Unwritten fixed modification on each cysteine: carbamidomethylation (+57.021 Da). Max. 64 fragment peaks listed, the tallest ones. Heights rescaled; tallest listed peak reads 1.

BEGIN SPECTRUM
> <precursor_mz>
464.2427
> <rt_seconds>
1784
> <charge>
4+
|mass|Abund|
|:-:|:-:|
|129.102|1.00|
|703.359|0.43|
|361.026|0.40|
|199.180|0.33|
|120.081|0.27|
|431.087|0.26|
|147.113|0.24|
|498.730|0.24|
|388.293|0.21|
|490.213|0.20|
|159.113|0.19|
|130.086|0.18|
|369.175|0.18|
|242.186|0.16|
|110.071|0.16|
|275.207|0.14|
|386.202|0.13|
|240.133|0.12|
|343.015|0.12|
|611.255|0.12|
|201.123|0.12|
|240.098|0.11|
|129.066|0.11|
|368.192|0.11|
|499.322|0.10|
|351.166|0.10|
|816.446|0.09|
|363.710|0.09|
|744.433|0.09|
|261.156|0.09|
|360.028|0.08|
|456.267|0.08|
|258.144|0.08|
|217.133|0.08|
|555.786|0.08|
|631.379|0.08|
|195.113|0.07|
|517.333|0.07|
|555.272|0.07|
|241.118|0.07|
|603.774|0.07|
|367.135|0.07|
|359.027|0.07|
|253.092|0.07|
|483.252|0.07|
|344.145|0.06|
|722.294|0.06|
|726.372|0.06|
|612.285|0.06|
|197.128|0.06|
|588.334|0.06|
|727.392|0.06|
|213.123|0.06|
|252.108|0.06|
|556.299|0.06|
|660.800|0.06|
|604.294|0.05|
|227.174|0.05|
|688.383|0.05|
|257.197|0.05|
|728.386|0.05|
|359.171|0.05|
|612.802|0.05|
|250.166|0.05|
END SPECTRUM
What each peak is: 147.113 is y_1 | 275.207 is y_2 | 388.293 is y_3 | 517.333 is y_4 | 631.379 is y_5 | 258.144 is b_2 | 386.202 is b_3 | 483.252 is b_4 | 498.730 is b_8^2+ | 555.272 is b_9^2+ | 612.285 is b_10^2+ | 129.102 is y_1-18 | 130.086 is y_1-17 | 257.197 is y_2-18 | 499.322 is y_4-18 | 250.166 is y_4-18^2+ | 728.386 is y_6-17 | 726.372 is y_12-17^2+ | 240.133 is b_2-18 | 241.118 is b_2-17 | 368.192 is b_3-18 | 369.175 is b_3-17 | 490.213 is b_8-17^2+ | 603.774 is b_10-17^2+ | 660.800 is b_11-17^2+ | 359.171 is int(PFN) | 367.135 is int(NHD) | 611.255 is int(PFNHD) | 110.071 is imm H | 120.081 is imm F
Peptide matches:
  KEQPFNHDINNELKK	firm, 99%
Chemical formula: C81H128N24O26; Monoisotopic mass: 1852.9432 Da; Protein: Inactive peptidyl-prolyl cis-trans isomerase FKBP6 (FKBP6, O75344); Position in protein: 281-295; Organism: Homo sapiens; Stretches of unproven order: K1-E2, F5-D8

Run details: Taxonomy: Homo sapiens. Fragmented by HCD.